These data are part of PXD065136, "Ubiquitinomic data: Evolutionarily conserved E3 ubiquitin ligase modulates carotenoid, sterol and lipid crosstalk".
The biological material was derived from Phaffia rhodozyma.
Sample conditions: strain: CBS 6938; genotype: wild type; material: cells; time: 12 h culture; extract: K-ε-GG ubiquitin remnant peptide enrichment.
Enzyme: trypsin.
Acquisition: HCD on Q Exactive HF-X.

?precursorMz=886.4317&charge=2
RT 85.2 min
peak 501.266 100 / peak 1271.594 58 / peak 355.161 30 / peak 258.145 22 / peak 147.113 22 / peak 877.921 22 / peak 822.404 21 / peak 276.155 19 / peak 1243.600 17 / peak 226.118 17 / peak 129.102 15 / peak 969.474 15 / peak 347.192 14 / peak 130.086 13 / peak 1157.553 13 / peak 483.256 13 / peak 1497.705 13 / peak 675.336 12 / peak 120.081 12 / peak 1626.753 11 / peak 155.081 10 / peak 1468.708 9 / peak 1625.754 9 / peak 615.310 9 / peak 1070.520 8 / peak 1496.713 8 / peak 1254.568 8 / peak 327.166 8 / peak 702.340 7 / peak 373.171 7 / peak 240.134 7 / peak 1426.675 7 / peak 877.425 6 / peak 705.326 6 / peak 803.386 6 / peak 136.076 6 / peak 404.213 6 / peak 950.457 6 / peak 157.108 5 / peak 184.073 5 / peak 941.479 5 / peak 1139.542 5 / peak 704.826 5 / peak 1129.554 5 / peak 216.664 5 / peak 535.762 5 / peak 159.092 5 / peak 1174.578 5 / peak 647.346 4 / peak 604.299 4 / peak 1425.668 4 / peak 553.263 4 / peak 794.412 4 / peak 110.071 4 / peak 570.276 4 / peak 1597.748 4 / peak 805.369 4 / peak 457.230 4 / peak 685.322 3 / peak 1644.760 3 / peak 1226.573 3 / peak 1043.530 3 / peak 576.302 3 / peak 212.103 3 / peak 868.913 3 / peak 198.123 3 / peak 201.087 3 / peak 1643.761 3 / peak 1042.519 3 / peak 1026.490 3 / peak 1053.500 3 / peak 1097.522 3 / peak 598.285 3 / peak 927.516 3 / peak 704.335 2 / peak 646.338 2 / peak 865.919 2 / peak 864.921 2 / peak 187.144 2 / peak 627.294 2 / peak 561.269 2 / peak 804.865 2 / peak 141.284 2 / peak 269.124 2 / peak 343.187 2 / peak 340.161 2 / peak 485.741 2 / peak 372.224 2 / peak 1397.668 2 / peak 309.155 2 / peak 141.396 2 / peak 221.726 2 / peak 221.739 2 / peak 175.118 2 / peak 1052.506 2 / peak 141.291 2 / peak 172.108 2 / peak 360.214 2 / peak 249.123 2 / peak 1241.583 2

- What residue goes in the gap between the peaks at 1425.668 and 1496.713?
  gap=71.045; residue=alanine (A); residue mass=71.037

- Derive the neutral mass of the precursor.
  By the relation M = (m/z − 1.00728) × 2, M is 1770.849 Da.

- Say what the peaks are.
  147.113 → y1 +K
276.155 → y2 +E
347.192 → y3 +A
404.213 → y4 +G
501.266 → y5 +P
615.310 → y6 +N
702.340 → y7 +S
803.386 → y8 +T
950.457 → y9 +F
1097.522 → y10 +F
343.187 → b2 +RW
457.230 → b3 +N
604.299 → b4 +F
675.336 → b5 +A
822.404 → b6 +F
969.474 → b7 +F
1070.520 → b8 +T
535.762 → b8(2+)
1157.553 → b9 +S
1271.594 → b10 +N
1425.668 → b12 +PG
1496.713 → b13 +A
1625.754 → b14 +E
129.102 → y1-H2O
130.086 → y1-NH3
258.145 → y2-H2O
483.256 → y5-H2O
598.285 → y6-NH3
1597.748 → y14-H2O
1052.506 → b8-H2O
1053.500 → b8-NH3
1139.542 → b9-H2O
570.276 → b9-H2O(2+)
1254.568 → b10-NH3
627.294 → b10-H2O(2+)
704.335 → b12-H2O(2+)
704.826 → b12-NH3(2+)
804.865 → b14-NH3(2+)
576.302 → a4
794.412 → a6
941.479 → a7
1042.519 → a8
1129.554 → a9
1243.600 → a10
1397.668 → a12
1468.708 → a13
877.425 → prec-H2O(2+)
877.921 → prec-NH3(2+)
155.081 → internal-PG
201.087 → internal-AE
212.103 → internal-NP
226.118 → internal-PGA
249.123 → internal-FT
269.124 → internal-NPG
340.161 → internal-NPGA
355.161 → internal-PGAE
120.081 → Imm-F
159.092 → Imm-W
705.326 → b12-NH3(2+)+i
805.369 → b14-NH3(2+)+i
1043.530 → a8+i
1426.675 → b12+i
1497.705 → b13+i
1626.753 → b14+i

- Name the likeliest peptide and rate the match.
  1. RWNFAFFTSNPGAEK (99%)

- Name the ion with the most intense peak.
  The signal at m/z 501.266 is annotated y5: the last 5 residues (PGAEK), charge 1+.

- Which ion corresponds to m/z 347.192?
  The peak at m/z 347.192 is y3: the last 3 residues (AEK), charge 1+.

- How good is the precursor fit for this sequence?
  m/z (calc) = 886.4312; error = +0.6 ppm.

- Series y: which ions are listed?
  y1, y2, y3, y4, y5, y6, y7, y8, y9 and y10.